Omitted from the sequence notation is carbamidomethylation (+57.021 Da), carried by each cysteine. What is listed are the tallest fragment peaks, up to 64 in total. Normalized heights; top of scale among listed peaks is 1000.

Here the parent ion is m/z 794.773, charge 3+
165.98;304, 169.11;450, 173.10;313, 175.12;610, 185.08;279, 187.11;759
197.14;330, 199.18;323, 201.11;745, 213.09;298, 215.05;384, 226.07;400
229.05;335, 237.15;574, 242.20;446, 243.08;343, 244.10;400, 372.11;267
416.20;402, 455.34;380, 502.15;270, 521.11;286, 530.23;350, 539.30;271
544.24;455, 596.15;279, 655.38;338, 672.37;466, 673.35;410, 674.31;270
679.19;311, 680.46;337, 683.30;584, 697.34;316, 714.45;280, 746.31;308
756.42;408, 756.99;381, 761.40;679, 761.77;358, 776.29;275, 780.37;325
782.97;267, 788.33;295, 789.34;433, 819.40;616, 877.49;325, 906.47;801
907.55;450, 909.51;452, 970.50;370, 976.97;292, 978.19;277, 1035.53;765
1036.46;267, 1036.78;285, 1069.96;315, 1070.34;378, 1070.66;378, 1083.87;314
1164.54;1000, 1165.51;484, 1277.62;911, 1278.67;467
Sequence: EVLKKVPDPVLEESFQQLQR
Assignment confidence: near certain
Competing matches: none found
Chemical formula: C107H176N28O33
Share of listed intensity explained: 38%
Bond coverage: 12 of 19
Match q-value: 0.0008
Protein match: Periplakin (PPL, O60437)
Protein positions: 936-955
Protein's organism: Homo sapiens
Precursor neutral mass: 2381.297 Da
Residues the ladder does not order: E1-V2, L3-V6, P7-D8, P9-V10, L18-Q19
Peak identities: y1 (175.12), a2 (201.11), b2 (229.05), y3 (416.20), b8^2 (455.34), y4 (544.24), y5 (672.37), b6 (697.34), y6 (819.40), y7 (906.47), y7 iso1 (907.55), b8 (909.51), y8 (1035.53), y8 iso1 (1036.46), y9 (1164.54), y9 iso1 (1165.51), y10 (1277.62), y10 iso1 (1278.67)

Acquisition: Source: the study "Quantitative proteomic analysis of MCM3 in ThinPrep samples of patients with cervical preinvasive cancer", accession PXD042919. The sample is from Homo sapiens. Pilot clinical proteomics study testing whether proteins measured in residual ThinPrep cervical cytology samples (notably MCM3 and EVPL) can discriminate women with no lesion (NILM), ASC-US and low-grade lesion or worse (≥LSIL). These runs are the label-free DDA shotgun analyses of individual patient ThinPrep samples, measured in monthly batches on two Orbitrap instruments; targeted PRM was used for quantification. Proteins were digested with trypsin. MS2 resolution: low (0.5 m/z tolerance).